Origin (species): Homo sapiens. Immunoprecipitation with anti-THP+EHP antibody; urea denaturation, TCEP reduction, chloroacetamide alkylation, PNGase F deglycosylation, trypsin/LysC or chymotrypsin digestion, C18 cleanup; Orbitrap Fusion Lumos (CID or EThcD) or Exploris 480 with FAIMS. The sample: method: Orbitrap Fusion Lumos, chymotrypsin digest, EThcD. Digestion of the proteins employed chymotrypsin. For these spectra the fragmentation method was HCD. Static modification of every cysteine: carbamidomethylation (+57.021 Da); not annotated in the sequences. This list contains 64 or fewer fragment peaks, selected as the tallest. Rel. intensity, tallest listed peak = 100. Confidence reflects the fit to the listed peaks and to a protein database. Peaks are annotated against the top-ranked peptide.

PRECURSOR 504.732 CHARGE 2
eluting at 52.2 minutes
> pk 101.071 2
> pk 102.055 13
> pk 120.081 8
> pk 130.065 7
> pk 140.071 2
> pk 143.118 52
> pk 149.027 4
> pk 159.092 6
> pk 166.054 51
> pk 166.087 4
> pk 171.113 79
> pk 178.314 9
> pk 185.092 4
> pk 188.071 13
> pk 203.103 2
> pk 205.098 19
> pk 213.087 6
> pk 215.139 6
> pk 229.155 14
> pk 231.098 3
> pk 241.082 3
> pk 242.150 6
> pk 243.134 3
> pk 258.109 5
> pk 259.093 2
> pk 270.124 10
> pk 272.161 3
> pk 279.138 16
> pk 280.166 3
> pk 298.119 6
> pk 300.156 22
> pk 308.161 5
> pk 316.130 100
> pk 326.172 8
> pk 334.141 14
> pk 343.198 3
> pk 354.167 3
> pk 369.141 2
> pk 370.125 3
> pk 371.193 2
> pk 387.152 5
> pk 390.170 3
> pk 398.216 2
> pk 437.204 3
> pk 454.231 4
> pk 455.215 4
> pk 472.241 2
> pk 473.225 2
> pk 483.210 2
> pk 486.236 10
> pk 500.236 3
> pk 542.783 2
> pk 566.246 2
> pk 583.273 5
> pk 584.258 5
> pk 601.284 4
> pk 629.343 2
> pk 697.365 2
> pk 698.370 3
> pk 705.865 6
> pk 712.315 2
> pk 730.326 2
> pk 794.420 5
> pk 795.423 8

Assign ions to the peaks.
{"imm Q": 101.071, "a1": 102.055, "y1": 166.054, "a2": 203.103, "b2-H2O": 213.087, "y2-CH4SO": 215.139, "b2": 231.098, "y2": 279.138, "b3-H2O": 326.172, "internal TLQ": 343.198, "internal QEE-H2O": 369.141, "internal LQE": 371.193, "internal QEE": 387.152, "y3-H2O": 390.170, "b4-H2O": 454.231, "b4-NH3": 455.215, "b4": 472.241, "y4-CH4SO": 473.225, "internal LQEE": 500.236, "b5-H2O": 583.273, "b5-NH3": 584.258, "b5": 601.284, "b6-H2O": 712.315, "b6": 730.326}

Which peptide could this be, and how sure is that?
ETLQEELM(+15.99)
Confidence: almost certain

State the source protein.
Keratin, type I cytoskeletal 9 (KRT9, P35527), residues 279 to 286.

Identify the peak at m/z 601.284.
m/z 601.284 corresponds to b5, i.e. the first 5 residues (ETLQE), charge 1+.